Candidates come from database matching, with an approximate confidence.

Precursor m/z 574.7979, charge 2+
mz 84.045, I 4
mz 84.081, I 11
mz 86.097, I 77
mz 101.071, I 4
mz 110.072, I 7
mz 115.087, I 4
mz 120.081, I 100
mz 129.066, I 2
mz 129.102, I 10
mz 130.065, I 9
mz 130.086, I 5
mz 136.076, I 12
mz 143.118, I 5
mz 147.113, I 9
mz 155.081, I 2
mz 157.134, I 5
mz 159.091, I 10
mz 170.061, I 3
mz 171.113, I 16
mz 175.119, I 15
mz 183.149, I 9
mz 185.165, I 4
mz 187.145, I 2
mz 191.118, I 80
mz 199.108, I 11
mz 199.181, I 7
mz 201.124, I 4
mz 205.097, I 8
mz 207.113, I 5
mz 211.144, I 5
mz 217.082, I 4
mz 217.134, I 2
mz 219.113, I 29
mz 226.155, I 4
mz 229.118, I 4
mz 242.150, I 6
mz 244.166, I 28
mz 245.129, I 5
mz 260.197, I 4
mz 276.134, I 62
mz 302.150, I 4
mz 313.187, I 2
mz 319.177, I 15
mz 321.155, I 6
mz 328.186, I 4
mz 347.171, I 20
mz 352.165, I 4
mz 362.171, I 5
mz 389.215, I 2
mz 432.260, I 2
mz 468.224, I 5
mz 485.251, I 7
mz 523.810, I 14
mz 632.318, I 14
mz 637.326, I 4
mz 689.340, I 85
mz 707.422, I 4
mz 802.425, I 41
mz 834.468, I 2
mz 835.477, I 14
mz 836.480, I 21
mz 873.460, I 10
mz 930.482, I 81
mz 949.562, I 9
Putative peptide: AFGAIGFFYR
Est. probability: 0.99
Formula: C58H77N13O12 | Mass error: -0.2 ppm | Matched intensity: 73% | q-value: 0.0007 | Neutral mass: 1147.581 Da | Residues whose order the peaks leave open: A1-F2, F8-Y9
Labelled peaks: immonium F 120.081 | y5+ 689.340 | y8+ 930.482 | a2+ 191.118 | immonium L/I 86.097 | b3+ 276.134 | y6+ 802.425 | b2+ 219.113 | b4+ 347.171 | int. IG 171.113 | y1+ 175.119 | a4+ 319.177 | y4+ 632.318 | immonium Y 136.076 | y7+ 873.460 | int. FG 205.097 | y3+ 485.251 | y2-NH3+ 321.155 | int. GAI 242.150 | int. IG-CO 143.118 | y3-NH3+ 468.224 | int. GA-CO 101.071 | int. GFF 352.165 | int. FGAI 389.215 | int. GA 129.066

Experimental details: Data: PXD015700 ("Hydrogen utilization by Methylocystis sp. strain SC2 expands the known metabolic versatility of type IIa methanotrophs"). Material from Methylocystis hydrogenophila was analysed. Digestion of the proteins employed trypsin. The peptides were measured on Q Exactive.